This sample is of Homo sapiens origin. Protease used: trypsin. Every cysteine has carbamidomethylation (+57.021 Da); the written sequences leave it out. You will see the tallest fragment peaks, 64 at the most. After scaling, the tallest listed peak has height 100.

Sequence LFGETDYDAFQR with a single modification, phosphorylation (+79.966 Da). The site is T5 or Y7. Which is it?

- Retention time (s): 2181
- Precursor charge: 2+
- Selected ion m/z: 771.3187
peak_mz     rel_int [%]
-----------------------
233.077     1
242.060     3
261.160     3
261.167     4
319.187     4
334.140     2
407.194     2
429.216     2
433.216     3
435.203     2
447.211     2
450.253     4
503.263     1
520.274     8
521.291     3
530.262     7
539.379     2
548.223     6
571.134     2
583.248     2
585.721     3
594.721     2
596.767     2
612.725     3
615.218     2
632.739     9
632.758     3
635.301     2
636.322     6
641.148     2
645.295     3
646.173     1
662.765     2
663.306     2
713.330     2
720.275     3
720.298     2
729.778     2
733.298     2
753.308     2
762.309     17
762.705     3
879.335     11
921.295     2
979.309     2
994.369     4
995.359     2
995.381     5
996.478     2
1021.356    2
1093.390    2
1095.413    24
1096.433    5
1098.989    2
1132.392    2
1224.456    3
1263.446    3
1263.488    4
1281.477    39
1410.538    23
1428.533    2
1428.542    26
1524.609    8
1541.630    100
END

There is a fit between b6 at 663.306, y6 at 879.335 and y7 at 994.369 and Y7, and none between b6 at 663.306, y6 at 879.335 and y7 at 994.369 and T5. Assigned site Y7: LFGETDY[+79.9663]DAFQR.

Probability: 99%
Explained peaks: {"parent": 1541.630, "y10": 1281.477, "y11": 1428.542, "y8": 1095.413, "y11-H2O": 1410.538, "parent-H2O++": 762.309, "y6": 879.335, "y10-NH3++": 632.739, "b5-H2O": 530.262, "y5": 636.322, "y7 isotope": 995.381, "y7": 994.369, "y10-H2O": 1263.488, "y3": 450.253, "y9++": 612.725, "b6-H2O": 645.295, "y9": 1224.456, "y4": 521.291, "b2": 261.160, "y3-NH3": 433.216, "b8": 1021.356, "FGE internal": 334.140, "b4-H2O": 429.216, "a6": 635.301, "b6": 663.306}